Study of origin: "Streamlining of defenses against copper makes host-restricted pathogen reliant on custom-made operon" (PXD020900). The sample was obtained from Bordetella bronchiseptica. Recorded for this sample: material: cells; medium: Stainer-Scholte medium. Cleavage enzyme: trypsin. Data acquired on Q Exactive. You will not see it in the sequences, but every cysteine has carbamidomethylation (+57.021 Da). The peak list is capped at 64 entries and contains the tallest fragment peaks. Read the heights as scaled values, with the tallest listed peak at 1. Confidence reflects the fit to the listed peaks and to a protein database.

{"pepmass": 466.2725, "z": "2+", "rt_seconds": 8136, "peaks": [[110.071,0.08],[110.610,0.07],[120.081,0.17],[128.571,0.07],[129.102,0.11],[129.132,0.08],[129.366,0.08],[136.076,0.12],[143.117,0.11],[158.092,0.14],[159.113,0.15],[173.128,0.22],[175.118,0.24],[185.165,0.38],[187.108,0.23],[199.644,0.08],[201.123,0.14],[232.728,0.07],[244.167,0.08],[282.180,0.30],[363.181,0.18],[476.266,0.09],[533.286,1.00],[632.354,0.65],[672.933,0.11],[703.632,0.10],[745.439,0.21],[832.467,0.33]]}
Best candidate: VSIVGIGMR (confidence 99%)
Mods: none | Elemental formula: C40H74N12O11S | Calculated monoisotopic mass: 930.5321 Da | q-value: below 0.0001 | Protein: Aspartokinase (L490_1512, A0ABR4R9W2) | Location: 362-370 | Taxon: Bordetella bronchiseptica | Neutral mass: 930.530 Da
Labelled peaks: 175.118 is y1, 363.181 is y3, 476.266 is y4, 533.286 is y5, 632.354 is y6, 745.439 is y7, 832.467 is y8, 187.108 is b2, 158.092 is y1-NH3, 282.180 is b3-H2O, 159.113 is a2, 173.128 is int(SI-CO), 201.123 is int(SI)